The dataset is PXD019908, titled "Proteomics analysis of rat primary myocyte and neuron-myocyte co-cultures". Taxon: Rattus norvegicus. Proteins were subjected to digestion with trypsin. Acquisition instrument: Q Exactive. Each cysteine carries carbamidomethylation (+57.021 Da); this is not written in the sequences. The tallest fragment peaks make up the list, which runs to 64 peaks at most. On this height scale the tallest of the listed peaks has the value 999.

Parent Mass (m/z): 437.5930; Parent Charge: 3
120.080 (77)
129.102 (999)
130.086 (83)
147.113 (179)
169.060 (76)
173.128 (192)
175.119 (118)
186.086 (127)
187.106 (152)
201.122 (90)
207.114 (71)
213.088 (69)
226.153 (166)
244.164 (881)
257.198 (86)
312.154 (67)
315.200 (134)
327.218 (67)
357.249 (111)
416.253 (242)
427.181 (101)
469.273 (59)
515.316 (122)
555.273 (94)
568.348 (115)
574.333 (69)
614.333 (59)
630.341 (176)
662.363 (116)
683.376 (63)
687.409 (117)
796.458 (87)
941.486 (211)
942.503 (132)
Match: LKKPDVDVTAPK (firm, 99%)
Calculated mass: 1309.7606 Da
Explained intensity: 64%
Order not fixed by the main ion series: L1-K3, P4-V6
Interpreted peaks:
120.080 (77) unknown
129.102 (999) y1-H2O
130.086 (83) y1-NH3
147.113 (179) y1
169.060 (76) unknown
173.128 (192) unknown
175.119 (118) unknown
186.086 (127) unknown
187.106 (152) unknown
201.122 (90) unknown
207.114 (71) unknown
213.088 (69) unknown
226.153 (166) y2-H2O
244.164 (881) y2
257.198 (86) unknown
312.154 (67) internal-PDV
315.200 (134) y3
327.218 (67) unknown
357.249 (111) unknown
416.253 (242) y4
427.181 (101) internal-PDVD
469.273 (59) internal-KKPD
515.316 (122) y5
555.273 (94) unknown
568.348 (115) unknown
574.333 (69) unknown
614.333 (59) unknown
630.341 (176) y6
662.363 (116) unknown
683.376 (63) unknown
687.409 (117) unknown
796.458 (87) b7
941.486 (211) y9
942.503 (132) unknown